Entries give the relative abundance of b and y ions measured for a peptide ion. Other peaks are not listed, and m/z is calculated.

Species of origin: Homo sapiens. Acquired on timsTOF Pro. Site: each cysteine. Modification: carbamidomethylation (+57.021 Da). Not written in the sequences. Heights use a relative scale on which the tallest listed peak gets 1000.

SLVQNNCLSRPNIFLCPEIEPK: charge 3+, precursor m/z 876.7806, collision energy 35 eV
850.445 (1000) "y14++"
712.388 (756) "y6"
1165.075 (644) "y19++"
748.886 (631) "b13++"
872.418 (594) "y7"
356.697 (556) "y6++"
806.929 (556) "y13++"
586.796 (550) "b10++"
635.322 (538) "b11++"
656.336 (513) "b6"
1044.024 (462) "y17++"
728.879 (450) "y12++"
300.192 (413) "b3"
428.250 (387) "b4"
615.335 (387) "y5"
542.293 (375) "b5"
1172.584 (312) "b10"
878.962 (244) "b15++"
1101.046 (244) "y18++"
985.502 (194) "y8"
1132.571 (194) "y9"
1214.609 (100) "y20++"

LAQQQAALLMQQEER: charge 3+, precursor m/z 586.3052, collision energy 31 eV
689.321 (1000) "y5"
820.362 (914) "y6"
441.246 (688) "b4"
561.263 (567) "y4"
410.685 (506) "y6++"
933.446 (506) "y7"
937.547 (455) "b9"
345.164 (437) "y5++"
1117.567 (433) "y9"
569.304 (416) "b5"
824.462 (385) "b8"
640.341 (325) "b6"
433.204 (303) "y3"
711.378 (294) "b7"
304.162 (277) "y2"
313.187 (199) "b3"
1046.530 (190) "y8"
822.412 (39) "y14++"

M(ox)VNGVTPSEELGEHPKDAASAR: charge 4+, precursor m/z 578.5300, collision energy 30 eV
847.411 (1000) "y16++"
517.244 (774) "b5"
618.292 (719) "b6"
798.884 (712) "y15++"
476.752 (644) "y9++"
690.847 (623) "y13++"
475.262 (616) "y5"
715.344 (596) "b7"
897.935 (568) "y17++"
569.784 (521) "y11++"
626.326 (486) "y12++"
815.437 (438) "y8"
404.225 (418) "y4"
418.175 (397) "b4"
1060.462 (349) "b10"
718.384 (322) "y7"
590.289 (315) "y6"
1251.644 (301) "y12"
361.154 (281) "b3"
755.368 (267) "y14++"

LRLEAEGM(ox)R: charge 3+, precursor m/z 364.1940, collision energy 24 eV
270.192 (1000) "b2"
583.356 (941) "b5"
512.319 (647) "b4"
379.176 (546) "y3"
508.218 (395) "y4"
383.277 (370) "b3"

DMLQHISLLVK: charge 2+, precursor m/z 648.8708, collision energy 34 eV
246.181 (1000) "y2"
809.524 (908) "y7"
672.465 (887) "y6"
625.276 (681) "b5"
359.265 (567) "y3"
360.159 (560) "b3"
938.476 (354) "b8"
559.381 (319) "y5"
738.360 (255) "b6"
1050.667 (234) "y9"
937.583 (220) "y8"
1051.560 (142) "b9"

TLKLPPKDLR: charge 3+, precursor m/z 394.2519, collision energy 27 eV
363.219 (1000) "y6++"
531.325 (925) "y4"
403.230 (742) "y3"
725.430 (602) "y6"
628.378 (538) "y5"

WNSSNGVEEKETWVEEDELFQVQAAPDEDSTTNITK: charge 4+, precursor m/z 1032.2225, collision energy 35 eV
610.786 (1000) "y11++"
952.919 (837) "b16++"
1074.953 (755) "b18++"
745.326 (749) "b7"
764.415 (708) "y7"
823.876 (701) "b14++"
1010.432 (660) "b17++"
646.304 (619) "y12++"
745.852 (612) "y14++"
874.369 (585) "b8"
1220.564 (476) "y11"
859.416 (463) "y16++"
1490.697 (463) "y14"
1269.059 (422) "b21++"
681.823 (415) "y13++"
1318.593 (401) "b22++"
1008.484 (326) "y9"
1291.601 (326) "y12"
1362.638 (306) "y13"
1453.659 (286) "b25++"
475.287 (259) "y4"
589.237 (238) "b5"
1589.765 (231) "y15"
576.335 (82) "y5"
879.442 (61) "y8"

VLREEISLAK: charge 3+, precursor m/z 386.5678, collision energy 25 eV
627.346 (1000) "b5"
331.234 (884) "y3"
473.272 (759) "y8++"
369.261 (732) "b3"
418.266 (714) "y4"
531.350 (643) "y5"
529.814 (562) "y9++"
498.303 (312) "b4"